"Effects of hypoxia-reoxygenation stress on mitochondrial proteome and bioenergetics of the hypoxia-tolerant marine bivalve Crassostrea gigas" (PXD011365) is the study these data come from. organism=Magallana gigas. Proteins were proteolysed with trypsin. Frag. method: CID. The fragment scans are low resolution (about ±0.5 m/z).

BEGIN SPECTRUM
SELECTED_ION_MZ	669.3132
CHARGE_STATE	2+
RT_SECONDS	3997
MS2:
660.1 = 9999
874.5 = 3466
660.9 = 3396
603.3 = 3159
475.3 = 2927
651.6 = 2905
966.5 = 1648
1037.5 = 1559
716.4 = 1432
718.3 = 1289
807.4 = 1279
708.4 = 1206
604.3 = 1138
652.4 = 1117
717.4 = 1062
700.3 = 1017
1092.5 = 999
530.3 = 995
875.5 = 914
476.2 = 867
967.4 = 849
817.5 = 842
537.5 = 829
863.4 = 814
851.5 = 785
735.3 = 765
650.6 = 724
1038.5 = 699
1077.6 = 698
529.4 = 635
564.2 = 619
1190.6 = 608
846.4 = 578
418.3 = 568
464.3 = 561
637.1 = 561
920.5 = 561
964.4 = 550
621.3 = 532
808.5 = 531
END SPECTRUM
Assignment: GNEYGTIQGGWR [99%]
Modified residues: none
Formula: C58H84N18O19
Calculated monoisotopic mass: 1336.6160 Da
Precursor mass error: -3.1 ppm
Matched intensity: 56%
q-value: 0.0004
Order taken from the database: G1-E3, G10-R12
Identified fragments: {"660.1": "prec-H2O++", "874.5": "y8+", "603.3": "y5+", "475.3": "y4+", "1037.5": "y9+", "716.4": "y6+", "718.3": "b7-NH3+", "875.5": "y8+ M+1", "476.2": "y4+ M+1", "817.5": "y7+", "863.4": "b8+", "735.3": "b7+", "1038.5": "y9+ M+1", "846.4": "b8-NH3+", "418.3": "y3+", "464.3": "b4+", "920.5": "b9+"}